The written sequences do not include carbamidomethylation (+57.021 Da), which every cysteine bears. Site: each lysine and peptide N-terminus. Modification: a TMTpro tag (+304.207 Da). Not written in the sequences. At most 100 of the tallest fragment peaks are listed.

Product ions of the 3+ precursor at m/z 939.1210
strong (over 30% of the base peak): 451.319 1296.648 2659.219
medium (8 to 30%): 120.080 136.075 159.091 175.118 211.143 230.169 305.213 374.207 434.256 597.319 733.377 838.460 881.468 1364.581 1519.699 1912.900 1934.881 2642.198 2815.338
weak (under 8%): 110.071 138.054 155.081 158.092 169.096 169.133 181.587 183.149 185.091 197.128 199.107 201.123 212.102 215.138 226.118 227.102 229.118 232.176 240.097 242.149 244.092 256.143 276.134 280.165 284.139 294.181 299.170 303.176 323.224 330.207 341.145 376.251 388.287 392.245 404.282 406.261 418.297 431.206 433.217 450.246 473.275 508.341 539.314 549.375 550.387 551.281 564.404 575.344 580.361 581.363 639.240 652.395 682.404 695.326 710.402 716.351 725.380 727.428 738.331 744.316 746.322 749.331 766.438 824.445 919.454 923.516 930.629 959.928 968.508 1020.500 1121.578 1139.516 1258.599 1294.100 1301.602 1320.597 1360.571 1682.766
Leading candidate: SFLGGDSPSMVDYLTWPWFQR, carrying a sodium ion in place of a proton (+21.982 Da) at an undetermined site
Est. probability: 90%
Protein: Glutathione S-transferase omega-1 (Gsto1, O09131)
Location: 162-182
Measured neutral mass: 2814.341 Da
Identified fragments: imm F 120.080, imm Y 136.075, y1-NH3+ 158.092, imm W 159.091, y1+ 175.118, y2+ 303.176, cleaved tag 305.213, b1+ 392.245, int(PWF) 431.206, y3-NH3+ 433.217, y3+ 450.246, b2+ 539.314, b3+ 652.395, y5-NH3+ 716.351, y5+ 733.377, b5+ 766.438, b6+ 881.468, y6+ 919.454, b7+ 968.508, y7+ 1020.500, y9+ 1296.648, b12+ 1519.699, b13+ 1682.766, y15+ 1934.881, parent+ 2815.338

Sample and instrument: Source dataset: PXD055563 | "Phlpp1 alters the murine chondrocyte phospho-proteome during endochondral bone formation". The biological material was derived from Mus musculus. The sample: material: chondrocytes; extract: total protein (unenriched); fraction: 11. The protease here was trypsin. Instrument = Orbitrap Fusion Lumos.